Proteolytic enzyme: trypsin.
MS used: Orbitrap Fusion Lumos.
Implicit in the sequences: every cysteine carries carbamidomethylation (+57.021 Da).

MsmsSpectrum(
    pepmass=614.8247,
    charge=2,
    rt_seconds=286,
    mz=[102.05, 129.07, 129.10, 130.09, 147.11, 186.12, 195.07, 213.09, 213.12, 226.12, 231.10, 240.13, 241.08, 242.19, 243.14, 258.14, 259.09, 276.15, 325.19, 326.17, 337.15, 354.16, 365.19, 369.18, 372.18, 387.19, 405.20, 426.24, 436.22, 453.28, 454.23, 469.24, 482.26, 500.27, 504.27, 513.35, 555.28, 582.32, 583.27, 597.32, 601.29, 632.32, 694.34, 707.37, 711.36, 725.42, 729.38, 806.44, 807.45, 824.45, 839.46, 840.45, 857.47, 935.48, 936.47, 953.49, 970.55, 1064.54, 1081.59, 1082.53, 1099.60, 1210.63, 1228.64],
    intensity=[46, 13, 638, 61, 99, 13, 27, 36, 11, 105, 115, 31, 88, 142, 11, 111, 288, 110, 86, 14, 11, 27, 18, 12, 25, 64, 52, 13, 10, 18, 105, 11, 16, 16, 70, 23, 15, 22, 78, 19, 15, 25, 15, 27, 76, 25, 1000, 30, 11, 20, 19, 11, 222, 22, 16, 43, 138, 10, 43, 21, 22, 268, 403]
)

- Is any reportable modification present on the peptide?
  Nope.

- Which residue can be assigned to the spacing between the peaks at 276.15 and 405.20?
  The spacing of 129.05 matches glutamate (E), whose residue mass is 129.04.

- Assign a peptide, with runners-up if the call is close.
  {"KEPEINIEEK": 0.99}

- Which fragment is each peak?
  102.05: imm(E), 129.10: y1-H2O, 130.09: y1-NH3, 147.11: y1, 240.13: b2-H2O, 258.14: b2, 276.15: y2, 387.19: y3-H2O, 405.20: y3, 500.27: y4-H2O, 597.32: b5, 632.32: y5, 694.34: b6-NH3, 711.36: b6, 806.44: b7-H2O, 824.45: b7, 935.48: b8-H2O, 936.47: b8-NH3, 953.49: b8, 1082.53: b9, 1228.64: p

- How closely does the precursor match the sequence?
  Theoretical m/z 614.8246; mass error +0.1 ppm.

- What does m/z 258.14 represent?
  m/z 258.14 is due to b2, that is, the first 2 residues (KE), charge 1+.

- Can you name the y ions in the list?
  y1, y2, y3 and y5.

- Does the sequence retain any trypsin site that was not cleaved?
  1 missed: after K1.